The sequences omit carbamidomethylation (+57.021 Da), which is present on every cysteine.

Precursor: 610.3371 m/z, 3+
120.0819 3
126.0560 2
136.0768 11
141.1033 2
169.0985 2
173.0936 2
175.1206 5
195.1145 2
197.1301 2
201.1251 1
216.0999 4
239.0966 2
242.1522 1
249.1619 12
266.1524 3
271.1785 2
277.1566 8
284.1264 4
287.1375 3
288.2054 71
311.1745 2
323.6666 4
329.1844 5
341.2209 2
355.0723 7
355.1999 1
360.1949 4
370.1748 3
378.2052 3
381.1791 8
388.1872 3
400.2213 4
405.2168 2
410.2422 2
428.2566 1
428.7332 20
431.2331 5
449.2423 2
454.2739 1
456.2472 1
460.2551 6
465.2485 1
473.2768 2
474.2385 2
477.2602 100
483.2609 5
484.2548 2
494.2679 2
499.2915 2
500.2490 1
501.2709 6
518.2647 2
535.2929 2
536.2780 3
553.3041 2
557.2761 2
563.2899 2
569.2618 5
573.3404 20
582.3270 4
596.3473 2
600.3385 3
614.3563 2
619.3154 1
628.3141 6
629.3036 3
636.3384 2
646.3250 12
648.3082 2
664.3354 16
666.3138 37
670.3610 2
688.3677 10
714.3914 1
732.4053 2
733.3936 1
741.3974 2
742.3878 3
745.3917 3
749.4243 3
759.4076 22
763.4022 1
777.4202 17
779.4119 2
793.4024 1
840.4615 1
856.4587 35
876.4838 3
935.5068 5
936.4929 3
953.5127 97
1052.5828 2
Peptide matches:
#1 YLTASQLVPPADIGDLR (99%)
Formula: C82H133N21O26
Theoretical neutral mass: 1827.9731 Da
Precursor mass error: +9.0 ppm
Intensity explained: 81%
From protein: Putative inactive phosphatidylinositol 4-kinase alpha-like protein P1 (PI4KAP1, Q8N8J0)
Residues: 163-179
Species: Homo sapiens
Assignments: Y immonium = 136.0768; internal PA-CO = 141.1033; internal PA = 169.0985; internal TA = 173.0936; y1 = 175.1206; internal PP = 195.1145; internal VP = 197.1301; internal SQ = 216.0999; internal QL = 242.1522; a2 = 249.1619; internal PPA = 266.1524; y2-NH3 = 271.1785; b2 = 277.1566; internal PAD = 284.1264; internal ASQ = 287.1375; y2 = 288.2054; internal SQL-H2O = 311.1745; internal SQL = 329.1844; internal QLV = 341.2209; b3-H2O = 360.1949; b3 = 378.2052; internal PPAD = 381.1791; internal TASQ = 388.1872; internal ASQL = 400.2213; internal SQLV = 428.2566; y8 2+ = 428.7332; b4-H2O = 431.2331; b4 = 449.2423; y4 = 460.2551; y9 2+ = 477.2602; internal PPADI = 494.2679; b5-H2O = 518.2647; b5 = 536.2780; internal PADIGD = 569.2618; y5 = 573.3404; a6 = 636.3384; b6-H2O = 646.3250; b6 = 664.3354; y6-H2O = 670.3610; y6 = 688.3677; y7-H2O = 741.3974; a7 = 749.4243; y7 = 759.4076; b7 = 777.4202; y8 = 856.4587; b8 = 876.4838; y9-H2O = 935.5068; y9-NH3 = 936.4929; y9 = 953.5127; y10 = 1052.5828

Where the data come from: This one is from Homo sapiens. The peptides result from digestion with trypsin. Fragmented using HCD.